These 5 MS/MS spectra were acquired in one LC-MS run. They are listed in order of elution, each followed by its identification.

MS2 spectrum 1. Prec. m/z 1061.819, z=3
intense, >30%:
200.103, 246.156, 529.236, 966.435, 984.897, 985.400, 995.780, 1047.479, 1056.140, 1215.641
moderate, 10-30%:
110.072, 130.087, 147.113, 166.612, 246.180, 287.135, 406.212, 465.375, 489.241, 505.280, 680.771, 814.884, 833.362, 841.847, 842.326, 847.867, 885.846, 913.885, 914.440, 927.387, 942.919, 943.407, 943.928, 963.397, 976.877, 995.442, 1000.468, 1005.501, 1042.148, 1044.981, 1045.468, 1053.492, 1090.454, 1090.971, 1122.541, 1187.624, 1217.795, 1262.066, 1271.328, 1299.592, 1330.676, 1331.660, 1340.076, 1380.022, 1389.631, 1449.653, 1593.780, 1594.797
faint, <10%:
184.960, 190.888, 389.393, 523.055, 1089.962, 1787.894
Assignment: (+43.01)-GVSPNYPRPC(+57.02)QPC(+57.02)HC(+57.02)DPIGSLNEVC(+57.02)VK (confidence 90%)
Annotated peaks: 110.072: immonium H; 130.087: y1-NH3; 147.113: y1; 200.103: b2; 246.180: y2; 287.135: b3; 406.212: y3; 505.280: y4; 914.440: b8; 927.387: b15++; 942.919: y16++; 966.435: y24+++; 984.897: b16++; 985.400: b16++ isotope; 995.442: y25+++; 995.780: y25+++ isotope; 1005.501: y9; 1056.140: parent-NH3+++; 1089.962: b18++; 1215.641: y11; 1262.066: y21++; 1299.592: b11; 1330.676: y12; 1340.076: b23++; 1389.631: b24++

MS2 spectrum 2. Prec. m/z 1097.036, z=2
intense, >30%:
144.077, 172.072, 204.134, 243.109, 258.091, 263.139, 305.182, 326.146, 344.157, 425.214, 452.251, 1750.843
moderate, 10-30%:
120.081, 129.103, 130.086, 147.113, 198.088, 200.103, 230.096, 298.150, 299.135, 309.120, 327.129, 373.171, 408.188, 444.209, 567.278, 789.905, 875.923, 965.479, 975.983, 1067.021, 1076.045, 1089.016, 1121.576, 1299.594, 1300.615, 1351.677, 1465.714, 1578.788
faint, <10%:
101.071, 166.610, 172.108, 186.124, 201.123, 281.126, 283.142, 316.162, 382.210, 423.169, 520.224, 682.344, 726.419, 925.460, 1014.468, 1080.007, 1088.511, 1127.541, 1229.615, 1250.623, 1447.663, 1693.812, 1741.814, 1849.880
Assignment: (+43.01)-QATVGDINTERPGMLDFTGK (confidence 99%)
Annotated peaks: 101.071: immonium Q; 120.081: immonium F; 129.103: y1-H2O; 130.086: y1-NH3; 144.077: a1; 147.113: y1; 172.072: b1; 186.124: y2-H2O; 201.123: internal-TV; 204.134: y2; 243.109: b2; 305.182: y3; 316.162: a3; 326.146: b3-H2O; 327.129: b3-NH3; 344.157: b3; 373.171: internal-TVGD; 425.214: b4-H2O; 444.209: internal-DINT; 452.251: y4; 567.278: y5; 789.905: y14++; 875.923: y16++; 925.460: y17++; 965.479: y9; 975.983: y18++; 1088.511: parent-NH3++; 1089.016: parent-NH3++ isotope; 1121.576: y10; 1250.623: y11; 1351.677: y12; 1465.714: y13; 1578.788: y14; 1693.812: y15; 1741.814: b16; 1750.843: y16

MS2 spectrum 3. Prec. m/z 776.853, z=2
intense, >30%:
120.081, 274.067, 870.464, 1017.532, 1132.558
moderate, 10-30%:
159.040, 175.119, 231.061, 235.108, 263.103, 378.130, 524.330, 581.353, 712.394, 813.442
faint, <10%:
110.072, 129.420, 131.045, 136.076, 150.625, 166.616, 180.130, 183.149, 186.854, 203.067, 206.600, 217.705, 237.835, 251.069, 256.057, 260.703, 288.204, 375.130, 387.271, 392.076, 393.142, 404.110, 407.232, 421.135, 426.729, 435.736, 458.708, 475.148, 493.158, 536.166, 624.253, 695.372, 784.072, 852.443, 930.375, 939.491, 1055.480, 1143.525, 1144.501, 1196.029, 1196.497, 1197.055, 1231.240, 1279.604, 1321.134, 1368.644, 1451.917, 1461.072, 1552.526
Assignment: (+43.01)-DDFDFGTMGHVIR (confidence 99%)
Annotated peaks: 110.072: immonium H; 120.081: immonium F; 131.045: a1; 159.040: b1; 175.119: y1; 235.108: internal-DF-CO; 256.057: b2-H2O; 263.103: internal-DF; 274.067: b2; 288.204: y2; 378.130: internal-DFD; 387.271: y3; 393.142: a3; 421.135: b3; 426.729: y8-H2O++; 435.736: y8++; 524.330: y4; 536.166: b4; 581.353: y5; 695.372: y6-NH3; 712.394: y6; 813.442: y7; 870.464: y8; 1017.532: y9; 1132.558: y10

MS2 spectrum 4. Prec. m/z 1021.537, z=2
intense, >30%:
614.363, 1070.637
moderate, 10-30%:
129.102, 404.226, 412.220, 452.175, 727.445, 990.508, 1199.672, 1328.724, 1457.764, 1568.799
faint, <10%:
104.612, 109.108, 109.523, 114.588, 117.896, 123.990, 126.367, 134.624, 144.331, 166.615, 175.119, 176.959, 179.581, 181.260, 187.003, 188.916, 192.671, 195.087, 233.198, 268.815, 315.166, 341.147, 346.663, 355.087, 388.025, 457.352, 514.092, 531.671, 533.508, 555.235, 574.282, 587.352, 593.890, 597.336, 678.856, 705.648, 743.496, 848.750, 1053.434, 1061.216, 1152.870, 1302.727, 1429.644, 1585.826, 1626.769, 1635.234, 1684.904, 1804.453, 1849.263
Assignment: (+43.01)-KGEVQEEEPFVLPLTQR (confidence 99%)
Annotated peaks: 175.119: y1; 341.147: b3-NH3; 404.226: y3; 597.336: y5-NH3; 614.363: y5; 727.445: y6; 1070.637: y9; 1199.672: y10; 1328.724: y11; 1457.764: y12; 1568.799: y13-NH3; 1585.826: y13; 1684.904: y14

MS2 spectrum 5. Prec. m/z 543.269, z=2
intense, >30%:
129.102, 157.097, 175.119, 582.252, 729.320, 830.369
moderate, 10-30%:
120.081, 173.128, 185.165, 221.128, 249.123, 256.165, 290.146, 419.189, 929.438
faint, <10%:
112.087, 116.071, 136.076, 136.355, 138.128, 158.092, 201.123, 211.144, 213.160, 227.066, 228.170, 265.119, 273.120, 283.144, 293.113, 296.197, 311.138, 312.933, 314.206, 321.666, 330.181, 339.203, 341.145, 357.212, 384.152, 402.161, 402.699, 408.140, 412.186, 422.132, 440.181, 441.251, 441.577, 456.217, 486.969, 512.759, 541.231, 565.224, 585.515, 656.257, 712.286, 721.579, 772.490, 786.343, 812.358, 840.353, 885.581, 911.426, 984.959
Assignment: (+43.01)-LVTFYEDR (confidence 99%)
Annotated peaks: 112.087: immonium R-NH3; 120.081: immonium F; 129.102: a1; 136.076: immonium Y; 157.097: b1; 158.092: y1-NH3; 173.128: internal-VT-CO; 175.119: y1; 201.123: internal-VT; 221.128: internal-TF-CO; 228.170: a2; 249.123: internal-TF; 256.165: b2; 265.119: internal-YE-CO; 273.120: y2-NH3; 283.144: internal-FY-CO; 290.146: y2; 293.113: internal-YE; 311.138: internal-FY; 339.203: b3-H2O; 357.212: b3; 402.161: y3-NH3; 408.140: internal-YED; 412.186: internal-TFY; 419.189: y3; 440.181: internal-FYE; 456.217: y7-H2O++; 541.231: internal-TFYE; 565.224: y4-NH3; 582.252: y4; 729.320: y5; 812.358: y6-H2O; 830.369: y6; 929.438: y7

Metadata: Sample source (organism): Homo sapiens. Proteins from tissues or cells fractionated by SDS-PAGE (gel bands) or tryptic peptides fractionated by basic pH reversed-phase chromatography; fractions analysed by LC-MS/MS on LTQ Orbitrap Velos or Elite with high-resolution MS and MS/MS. Sample details: clinical group: histologically normal; time: adult; material: heart; extract: basic reversed-phase peptide fractionation; method: basic reversed-phase fractionation, LTQ Orbitrap Velos; fraction: 08. The enzyme used for digestion was trypsin. The method of fragmentation was HCD.